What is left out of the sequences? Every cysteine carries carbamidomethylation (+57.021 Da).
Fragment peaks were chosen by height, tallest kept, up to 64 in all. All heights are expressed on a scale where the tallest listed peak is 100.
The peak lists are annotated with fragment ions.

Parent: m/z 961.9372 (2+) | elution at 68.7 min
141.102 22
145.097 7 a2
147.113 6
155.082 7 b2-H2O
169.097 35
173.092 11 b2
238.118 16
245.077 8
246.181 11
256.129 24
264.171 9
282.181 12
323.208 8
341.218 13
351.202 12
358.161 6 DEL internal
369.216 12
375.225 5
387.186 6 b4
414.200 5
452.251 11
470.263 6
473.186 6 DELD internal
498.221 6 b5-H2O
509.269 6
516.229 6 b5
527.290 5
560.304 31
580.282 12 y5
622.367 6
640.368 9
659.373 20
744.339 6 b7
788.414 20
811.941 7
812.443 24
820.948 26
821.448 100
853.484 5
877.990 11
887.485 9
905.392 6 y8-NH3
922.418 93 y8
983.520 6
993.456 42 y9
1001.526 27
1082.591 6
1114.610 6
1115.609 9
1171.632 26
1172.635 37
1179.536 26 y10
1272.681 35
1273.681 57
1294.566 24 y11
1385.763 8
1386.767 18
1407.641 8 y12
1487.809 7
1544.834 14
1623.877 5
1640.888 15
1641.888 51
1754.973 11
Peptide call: TAVDELDWAPMNGQYGR
Chance of being right: 99%
Modifications: none | Chemical formula: C83H123N23O28S | Calculated mass: 1921.8629 Da | Error: -1.6 ppm | Matched intensity: 25% | Backbone bonds with an ion: 8 of 16 | Organism: Segatella baroniae | Observed mass: 1921.860 Da | Order not shown by the fragments: T1-A2, V3-D4, P10-N12, G13-R17
Looks chimeric with: APLPGTITGINVEVGQEVK/2 at m/z 961.53, with y1 147.113, b2 169.097, y2 246.181, b3 282.181, y3 375.225, y5 560.304, y6 659.373, y7 788.414, y8 887.485, y9 1001.526, y10 1114.610, y11 1171.632, y12 1272.681, y13 1385.763, y16 1640.888

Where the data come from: Organism: Segatella baroniae B14. Recorded for this sample: strain: B14; material: cells; medium: M2-B. Digestion was done with trypsin. Instrument = Q Exactive HF; fragmentation = HCD.